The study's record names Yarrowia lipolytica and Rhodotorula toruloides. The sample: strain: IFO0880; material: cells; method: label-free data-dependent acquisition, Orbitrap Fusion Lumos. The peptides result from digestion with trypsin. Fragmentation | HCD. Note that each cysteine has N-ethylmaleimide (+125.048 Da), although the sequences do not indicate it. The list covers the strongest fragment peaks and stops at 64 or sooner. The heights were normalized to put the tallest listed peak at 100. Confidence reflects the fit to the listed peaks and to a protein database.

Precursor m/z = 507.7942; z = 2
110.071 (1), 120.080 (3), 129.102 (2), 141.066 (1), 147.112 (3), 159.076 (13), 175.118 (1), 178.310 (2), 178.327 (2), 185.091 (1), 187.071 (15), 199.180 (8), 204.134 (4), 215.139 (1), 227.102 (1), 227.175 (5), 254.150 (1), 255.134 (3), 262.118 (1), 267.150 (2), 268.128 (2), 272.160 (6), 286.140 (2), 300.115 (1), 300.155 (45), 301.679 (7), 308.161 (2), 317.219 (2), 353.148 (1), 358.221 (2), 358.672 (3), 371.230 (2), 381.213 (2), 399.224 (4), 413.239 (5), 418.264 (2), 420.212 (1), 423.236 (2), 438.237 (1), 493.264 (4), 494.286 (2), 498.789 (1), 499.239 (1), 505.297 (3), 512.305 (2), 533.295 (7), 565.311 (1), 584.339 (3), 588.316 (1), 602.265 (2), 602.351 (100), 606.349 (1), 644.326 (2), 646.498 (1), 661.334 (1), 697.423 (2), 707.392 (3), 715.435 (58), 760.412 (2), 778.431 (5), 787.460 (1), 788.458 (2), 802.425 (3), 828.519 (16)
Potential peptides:
1) DAILPSTIGK (0.99)
Modifications: none; Elemental formula: C45H79N11O15; Error: -1.8 ppm; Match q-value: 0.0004; Precursor neutral mass: 1013.574 Da
Ions assigned: 129.10 y(1)-18; 147.11 y(1); 159.08 a(2); 185.09 internal PS; 187.07 b(2); 199.18 internal IL-28; 204.13 y(2); 215.14 internal TI; 227.18 internal IL; 268.13 internal PST-18; 272.16 a(3); 286.14 internal PST; 300.16 b(3); 301.68 y(6)^2+; 317.22 y(3); 358.22 y(7)^2+; 399.22 internal LPST; 413.24 b(4); 418.26 y(4); 498.79 parent-18^2+; 505.30 y(5); 584.34 y(6)-18; 602.35 y(6); 697.42 y(7)-18; 715.44 y(7); 828.52 y(8)